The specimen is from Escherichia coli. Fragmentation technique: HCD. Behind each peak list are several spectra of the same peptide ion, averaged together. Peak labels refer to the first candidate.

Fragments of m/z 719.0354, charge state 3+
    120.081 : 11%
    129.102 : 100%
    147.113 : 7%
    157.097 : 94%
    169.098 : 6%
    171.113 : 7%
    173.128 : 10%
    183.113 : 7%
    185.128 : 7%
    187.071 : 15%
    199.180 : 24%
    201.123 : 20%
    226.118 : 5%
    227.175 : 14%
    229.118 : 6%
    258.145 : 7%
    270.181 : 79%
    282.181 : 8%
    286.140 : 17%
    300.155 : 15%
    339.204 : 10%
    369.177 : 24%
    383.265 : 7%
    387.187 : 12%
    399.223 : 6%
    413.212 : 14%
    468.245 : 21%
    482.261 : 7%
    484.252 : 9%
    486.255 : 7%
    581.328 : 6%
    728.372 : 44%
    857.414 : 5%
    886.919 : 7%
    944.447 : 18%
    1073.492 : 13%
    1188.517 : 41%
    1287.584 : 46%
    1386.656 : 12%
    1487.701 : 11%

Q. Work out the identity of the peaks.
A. a1 129.102 | b1 157.097 | b2 270.181 | y11 1287.584 | y6 728.372 | y10 1188.517 | internal LI-CO 199.180 | internal VT 201.123 | y8 944.447 | internal GEV 286.140 | internal IGE 300.155 | internal GE 187.071 | y3 413.212 | internal LI 227.175 | y9 1073.492 | internal GEVT 387.187 | y12 1386.656 | imm F 120.081 | y13 1487.701 | internal VT-CO 173.128 | y4 484.252 | y1 147.113 | y16++ 886.919 | b3 383.265 | internal VT-H2O 183.113 | internal IG 171.113 | y2-H2O 258.145 | internal IGEV 399.223 | internal EV 229.118 | y7 857.414

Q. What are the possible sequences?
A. (carb)-ILIGEVTVVDESEPFAHEK (high, 99%)

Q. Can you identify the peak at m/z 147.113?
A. That's y1 at m/z 147.113, in other words the last residue (K), charge 1+.